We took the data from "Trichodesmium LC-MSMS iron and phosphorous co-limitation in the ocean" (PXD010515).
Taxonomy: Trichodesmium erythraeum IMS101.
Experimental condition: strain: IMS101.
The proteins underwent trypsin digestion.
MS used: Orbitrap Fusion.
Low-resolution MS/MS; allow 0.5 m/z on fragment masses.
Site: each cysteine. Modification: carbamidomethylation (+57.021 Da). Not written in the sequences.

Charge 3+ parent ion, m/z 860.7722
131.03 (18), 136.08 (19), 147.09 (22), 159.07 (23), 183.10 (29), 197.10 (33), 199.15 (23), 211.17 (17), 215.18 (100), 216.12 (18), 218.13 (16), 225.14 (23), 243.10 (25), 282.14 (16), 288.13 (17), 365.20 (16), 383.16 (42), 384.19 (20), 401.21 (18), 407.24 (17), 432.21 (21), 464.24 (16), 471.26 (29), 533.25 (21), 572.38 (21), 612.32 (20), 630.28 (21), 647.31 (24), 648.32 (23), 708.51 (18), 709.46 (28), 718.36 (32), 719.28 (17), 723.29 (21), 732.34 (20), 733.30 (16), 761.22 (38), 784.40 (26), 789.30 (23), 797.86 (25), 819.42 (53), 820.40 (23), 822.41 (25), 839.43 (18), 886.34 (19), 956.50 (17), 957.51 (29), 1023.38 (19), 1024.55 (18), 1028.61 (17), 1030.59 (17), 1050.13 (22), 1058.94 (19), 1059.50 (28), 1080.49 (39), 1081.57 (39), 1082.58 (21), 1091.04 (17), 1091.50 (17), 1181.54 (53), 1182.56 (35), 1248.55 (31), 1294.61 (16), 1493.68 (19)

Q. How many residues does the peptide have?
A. 24 residues in total.

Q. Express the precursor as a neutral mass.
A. (m/z − 1.00728) × 3 = 2579.295 Da.

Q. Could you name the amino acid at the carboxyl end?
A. Residue: lysine (K).

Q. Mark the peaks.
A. 215.18 [a2], 819.42 [y8], 1181.54 [y12], 383.16 [b4-H2O], 1080.49 [y11], 761.22 [y21 3+], 1182.56 [y12 isotope], 718.36 [y7], 243.10 [b2], 647.31 [y6], 820.40 [y8 isotope], 225.14 [b2-H2O], 147.09 [y1], 533.25 [y5], 630.28 [y6-NH3], 432.21 [y4], 1023.38 [y10], 136.08 [Y immonium], 401.21 [b4], 1091.04 [y20 2+], 719.28 [y7 isotope], 218.13 [y2], 282.14 [b3-H2O], 1294.61 [y13]

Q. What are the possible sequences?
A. {"EIGTPIIM(+15.99)HDYLTGGFTANTTLAK": "secure"}

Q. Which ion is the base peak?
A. mz=215.18; ion=a2; description=the first 2 residues (EI), charge 1+, minus CO

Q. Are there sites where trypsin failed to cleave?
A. None.

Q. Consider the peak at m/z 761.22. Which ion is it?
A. The peak at m/z 761.22 is assigned to y21 3+, which represents the last 21 residues (TPIIMHDYLTGGFTANTTLAK), charge 3+.